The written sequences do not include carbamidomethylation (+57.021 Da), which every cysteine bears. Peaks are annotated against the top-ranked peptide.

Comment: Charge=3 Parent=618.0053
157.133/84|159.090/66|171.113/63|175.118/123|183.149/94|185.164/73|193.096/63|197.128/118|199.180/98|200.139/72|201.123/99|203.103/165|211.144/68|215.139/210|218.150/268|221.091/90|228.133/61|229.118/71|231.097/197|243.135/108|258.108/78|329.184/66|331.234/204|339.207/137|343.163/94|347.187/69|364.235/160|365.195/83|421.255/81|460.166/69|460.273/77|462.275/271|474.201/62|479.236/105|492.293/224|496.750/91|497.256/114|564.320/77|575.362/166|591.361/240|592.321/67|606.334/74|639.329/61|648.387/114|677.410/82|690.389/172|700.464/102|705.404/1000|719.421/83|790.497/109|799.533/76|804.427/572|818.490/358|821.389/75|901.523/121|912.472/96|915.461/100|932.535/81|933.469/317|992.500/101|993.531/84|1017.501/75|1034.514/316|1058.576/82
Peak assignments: internal-AV = 171.11, internal-IT-18 = 197.13, a2 = 199.18, y2-18 = 200.14, y2-17 = 201.12, internal-TE-28 = 203.10, internal-IT = 215.14, y2 = 218.15, internal-GAV = 228.13, internal-DI = 229.12, internal-TE = 231.10, internal-GGIT = 329.18, y3 = 331.23, internal-NDI = 343.16, b3 = 364.24, internal-HGAV = 365.20, b4 = 421.26, internal-TEND = 460.17, b10(2+) = 460.27, y4 = 462.28, internal-NDIM = 474.20, b5 = 492.29, y5 = 575.36, b6 = 591.36, b13(2+) = 639.33, b7 = 648.39, a8 = 677.41, y6 = 690.39, b8 = 705.40, a9 = 790.50, y7 = 804.43, b9 = 818.49, b10-18 = 901.52, y8-18 = 915.46, y8 = 933.47, y9-17 = 1017.50, y9 = 1034.51
Matches:
- IIHGAVGGITENDIMLAK (prob. 99%)
PTMs: none
Elemental formula: C81H138N22O25S
Calculated mass: 1850.9924 Da
Matched intensity: 74%
From protein: Translation initiation factor IF-2 (infB, O67825)
Species: Aquifex aeolicus
Stretches of unproven order: I1-H3, A17-K18

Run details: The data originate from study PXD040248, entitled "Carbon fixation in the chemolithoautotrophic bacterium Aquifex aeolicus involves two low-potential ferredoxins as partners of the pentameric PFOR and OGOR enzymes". The sample was sourced from Aquifex aeolicus. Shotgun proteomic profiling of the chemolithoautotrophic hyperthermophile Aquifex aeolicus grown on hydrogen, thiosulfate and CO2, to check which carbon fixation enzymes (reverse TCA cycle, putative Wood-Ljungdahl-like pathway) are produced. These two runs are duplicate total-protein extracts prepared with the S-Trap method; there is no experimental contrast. Sample conditions: strain: VF5; material: cells; medium: SME mineral medium with thiosulfate under H2/CO2; time: late exponential phase; extract: total protein extract (5% SDS), S-Trap digestion. Digestion was done with trypsin. Instrument = Q Exactive; fragmentation = HCD.